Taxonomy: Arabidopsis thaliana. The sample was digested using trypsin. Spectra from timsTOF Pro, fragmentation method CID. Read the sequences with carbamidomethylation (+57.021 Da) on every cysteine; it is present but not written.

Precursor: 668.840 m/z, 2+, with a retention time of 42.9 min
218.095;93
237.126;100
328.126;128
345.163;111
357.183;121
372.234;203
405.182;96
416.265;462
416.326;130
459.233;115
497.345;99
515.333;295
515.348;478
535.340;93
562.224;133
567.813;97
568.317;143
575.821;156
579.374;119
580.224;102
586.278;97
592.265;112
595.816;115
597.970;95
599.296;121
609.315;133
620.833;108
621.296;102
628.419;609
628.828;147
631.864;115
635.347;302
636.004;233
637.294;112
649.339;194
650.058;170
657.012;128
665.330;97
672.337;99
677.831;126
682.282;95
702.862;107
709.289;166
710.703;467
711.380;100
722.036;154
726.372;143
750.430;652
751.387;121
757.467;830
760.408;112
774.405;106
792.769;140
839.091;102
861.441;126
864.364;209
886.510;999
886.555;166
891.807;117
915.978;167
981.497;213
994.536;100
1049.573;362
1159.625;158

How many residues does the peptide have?
Peptide length = 12 residues.

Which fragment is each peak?
y4 at 416.27, y5 +V at 515.33, y6 +I at 628.42, y7 +E at 757.47, y8 +E at 886.51, y9 +Y at 1049.57, y10²⁺ +T at 575.82, b5 at 580.22, b5-H2O at 562.22

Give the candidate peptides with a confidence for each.
GETYEEIVGLAR
Match probability: 99%
Other contenders: -

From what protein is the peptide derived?
Anthranilate phosphoribosyltransferase, chloroplastic (PAT1, Q02166), residues 153 to 164; it is shared, with other genes numbering 2.

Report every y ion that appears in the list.
y4, y5, y6, y7, y8, y9 and y10.